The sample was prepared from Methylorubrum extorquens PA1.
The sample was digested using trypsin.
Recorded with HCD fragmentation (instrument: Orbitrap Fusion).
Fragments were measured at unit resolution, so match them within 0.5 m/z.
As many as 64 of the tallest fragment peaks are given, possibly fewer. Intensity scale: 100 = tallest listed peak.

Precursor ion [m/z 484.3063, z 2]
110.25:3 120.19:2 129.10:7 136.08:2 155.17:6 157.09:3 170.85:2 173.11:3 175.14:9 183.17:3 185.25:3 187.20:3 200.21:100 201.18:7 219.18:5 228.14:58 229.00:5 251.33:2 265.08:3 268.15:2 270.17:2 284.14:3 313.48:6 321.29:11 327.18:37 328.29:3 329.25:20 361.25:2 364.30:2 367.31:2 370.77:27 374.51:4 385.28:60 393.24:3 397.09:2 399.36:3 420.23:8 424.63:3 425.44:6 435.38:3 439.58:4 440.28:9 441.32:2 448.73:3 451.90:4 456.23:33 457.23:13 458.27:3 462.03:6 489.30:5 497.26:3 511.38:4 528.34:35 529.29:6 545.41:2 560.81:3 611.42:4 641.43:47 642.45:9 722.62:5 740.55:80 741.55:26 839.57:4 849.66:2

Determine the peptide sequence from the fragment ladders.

Precursor (2+) at m/z 484.3063: neutral mass 966.598 Da.

The y-ion series, read from the C-terminus, with a start of 19.018 (water plus a proton):
y1 175.14: +156.12 = R
y3 329.25: +154.11 = a mass that would fit G + P
y5 528.34: +199.09 = a mass that would fit A + K/Q
y6 641.43: +113.09 = L/I
y7 740.55: +99.12 = V
y8 839.57: +99.02 = V
MH+ - last y ion: 128.04 = A with the terminal +57.02

In the b series, reading runs from the N-terminus and begins at a proton (1.007):
b1 129.10: +128.09 = A with the terminal +57.02
b2 228.14: +99.04 = V
b3 327.18: +99.04 = V
b4 440.28: +113.10 = L/I
b5 511.38: +71.10 = A

Given the precursor mass, the b ion at 511.38 and the y ion at 329.25 break bonds that are 127.98 apart: K/Q

Partial sequence: [Carbamidomethyl]-AVVLA(K/Q){154.11}R. Any L could be I.

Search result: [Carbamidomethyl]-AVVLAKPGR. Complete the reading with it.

154.11 Da is PG, whose residues add up to 154.074.
Its calculated mass is 966.597 Da, and the precursor gives 966.598.

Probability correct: 0.85
Ion assignments:
129.10: b1
157.09: y1-H2O
175.14: y1
200.21: a2
228.14: b2
321.29: y6 2+
327.18: b3
329.25: y3
370.77: y7 2+
440.28: b4
441.32: b4 13C
511.38: b5
528.34: y5
529.29: y5 13C
611.42: a6
641.43: y6
642.45: y6 13C
740.55: y7
741.55: y7 13C
839.57: y8